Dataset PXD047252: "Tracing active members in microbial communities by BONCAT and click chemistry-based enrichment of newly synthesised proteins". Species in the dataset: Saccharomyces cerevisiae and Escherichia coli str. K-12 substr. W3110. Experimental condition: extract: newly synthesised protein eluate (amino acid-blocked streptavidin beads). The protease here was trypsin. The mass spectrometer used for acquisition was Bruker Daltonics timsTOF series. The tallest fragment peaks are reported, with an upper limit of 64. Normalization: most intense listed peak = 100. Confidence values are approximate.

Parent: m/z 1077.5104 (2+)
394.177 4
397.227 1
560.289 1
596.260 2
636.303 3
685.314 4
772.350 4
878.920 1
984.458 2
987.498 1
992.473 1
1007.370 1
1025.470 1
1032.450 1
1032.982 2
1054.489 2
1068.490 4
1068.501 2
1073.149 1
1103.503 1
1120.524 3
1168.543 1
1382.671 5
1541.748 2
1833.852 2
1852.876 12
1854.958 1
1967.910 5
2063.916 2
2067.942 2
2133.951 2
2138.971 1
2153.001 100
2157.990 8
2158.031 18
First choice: SVDPNTASPYASYLQYGHIA, 90%
Modifications: none | Elemental formula: C97H140N24O32 | Theoretical neutral mass: 2153.0065 Da | Share of listed intensity explained: 21% | Backbone bonds with an ion: 9 of 19 | Protein: Periplasmic oligopeptide-binding protein OppA (oppA, P23843) | Organism: Escherichia coli | Residues whose order the peaks leave open: S1-V2, P4-A7, P9-Y10, S12-Q15, G17-I19
Assigned peaks:
* 397.23 = y4
* 560.29 = y5 +Y
* 1382.67 = y12
* 1852.88 = y17
* 1967.91 = y18 +D
* 984.46 = y18 2+
* 685.31 = b7
* 772.35 = b8 +S
* 1032.45 = b10 +PY
* 1103.50 = b11 +A
* 1032.98 = b19 2+
* 1025.47 = y19-NH3 2+
* 596.26 = b6-H2O
* 1068.50 = precursor-H2O 2+